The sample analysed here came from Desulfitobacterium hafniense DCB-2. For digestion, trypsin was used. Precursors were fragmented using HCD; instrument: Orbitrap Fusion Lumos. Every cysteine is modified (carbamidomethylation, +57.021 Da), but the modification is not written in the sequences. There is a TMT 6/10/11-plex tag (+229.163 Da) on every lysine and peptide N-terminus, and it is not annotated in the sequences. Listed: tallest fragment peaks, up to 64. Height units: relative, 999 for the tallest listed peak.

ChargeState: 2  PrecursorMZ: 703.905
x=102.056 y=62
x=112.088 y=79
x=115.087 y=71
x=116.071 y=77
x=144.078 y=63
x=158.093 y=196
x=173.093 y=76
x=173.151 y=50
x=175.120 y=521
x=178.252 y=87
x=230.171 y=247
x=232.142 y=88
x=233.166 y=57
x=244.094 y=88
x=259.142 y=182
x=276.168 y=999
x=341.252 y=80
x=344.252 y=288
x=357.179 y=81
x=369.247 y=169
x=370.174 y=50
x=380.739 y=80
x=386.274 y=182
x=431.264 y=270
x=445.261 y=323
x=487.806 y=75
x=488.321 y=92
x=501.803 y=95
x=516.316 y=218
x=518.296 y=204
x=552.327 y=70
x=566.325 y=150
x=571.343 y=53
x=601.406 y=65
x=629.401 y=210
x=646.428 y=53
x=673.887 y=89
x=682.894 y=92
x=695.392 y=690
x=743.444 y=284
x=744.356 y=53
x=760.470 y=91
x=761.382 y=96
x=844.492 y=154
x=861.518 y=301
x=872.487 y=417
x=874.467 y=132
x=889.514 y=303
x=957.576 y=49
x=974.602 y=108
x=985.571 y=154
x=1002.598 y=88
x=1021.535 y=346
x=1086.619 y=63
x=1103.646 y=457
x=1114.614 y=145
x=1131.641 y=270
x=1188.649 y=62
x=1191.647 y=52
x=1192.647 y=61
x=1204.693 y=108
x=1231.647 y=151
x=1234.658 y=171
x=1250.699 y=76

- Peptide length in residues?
  9 residues long.

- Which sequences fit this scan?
  RFINELETR
Confidence in the match: 99%
Could also be: -

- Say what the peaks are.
  102.056: Imm-E, 112.088: Imm-R-NH3, 158.093: y1-NH3+, 175.120: y1+, 230.171: intact tag, 244.094: int NE, 259.142: y2-NH3+, 276.168: y2+, 357.179: int INE, 380.739: b4++, 386.274: b1+, 445.261: b5++, 501.803: b6++, 516.316: b2-NH3+, 518.296: y4+, 566.325: b7++, 629.401: b3-NH3+, 646.428: b3+, 695.392: prec-NH3++, 743.444: b4-NH3+, 744.356: y6-NH3+, 760.470: b4+, 761.382: y6+, 861.518: a5+, 872.487: b5-NH3+, 874.467: y7+, 889.514: b5+, 974.602: a6+, 985.571: b6-NH3+, 1002.598: b6+, 1021.535: y8+, 1103.646: a7+, 1114.614: b7-NH3+, 1131.641: b7+

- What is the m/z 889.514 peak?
  Assignment for m/z 889.514: b5+, i.e. the first 5 residues (RFINE), charge 1+.

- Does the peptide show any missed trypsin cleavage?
  Uncut after R1; total 1.

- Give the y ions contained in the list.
  y1, y2, y4, y6, y7 and y8.